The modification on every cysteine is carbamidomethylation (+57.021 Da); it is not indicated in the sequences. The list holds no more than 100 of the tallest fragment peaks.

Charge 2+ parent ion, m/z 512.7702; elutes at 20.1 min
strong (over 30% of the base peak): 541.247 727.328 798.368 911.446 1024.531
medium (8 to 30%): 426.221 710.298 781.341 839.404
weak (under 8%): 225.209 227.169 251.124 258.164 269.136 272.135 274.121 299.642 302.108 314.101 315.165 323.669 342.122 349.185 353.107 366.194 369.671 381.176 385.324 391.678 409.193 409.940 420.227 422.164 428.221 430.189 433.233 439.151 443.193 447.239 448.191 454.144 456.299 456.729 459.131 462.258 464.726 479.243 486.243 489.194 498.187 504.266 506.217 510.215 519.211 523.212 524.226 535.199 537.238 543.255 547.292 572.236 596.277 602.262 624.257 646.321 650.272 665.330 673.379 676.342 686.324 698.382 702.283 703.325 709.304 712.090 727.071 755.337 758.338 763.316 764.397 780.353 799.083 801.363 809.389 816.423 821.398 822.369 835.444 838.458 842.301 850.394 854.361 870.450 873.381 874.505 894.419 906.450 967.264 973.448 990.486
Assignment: IIAWDHNR (firm)
Mods: none; Theoretical neutral mass: 1023.5250 Da; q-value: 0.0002; Neutral mass: 1023.526 Da; Order not shown by the fragments: H6-R8
Fragment matches:
426.221  y3
541.247  y4
727.328  y5
798.368  y6
911.446  y7
272.135  y2-NH3
409.193  y3-NH3
524.226  y4-NH3
710.298  y5-NH3
780.353  y6-H2O
781.341  y6-NH3
894.419  y7-NH3
1024.531  parent

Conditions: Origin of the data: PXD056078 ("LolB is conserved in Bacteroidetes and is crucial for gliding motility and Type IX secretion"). Sampled organism(s): Flavobacterium johnsoniae. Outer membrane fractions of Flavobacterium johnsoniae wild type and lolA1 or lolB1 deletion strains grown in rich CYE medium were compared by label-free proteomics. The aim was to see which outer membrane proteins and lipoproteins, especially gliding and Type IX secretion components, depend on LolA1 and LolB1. The digest was prepared with trypsin. Instrument used: timsTOF Pro.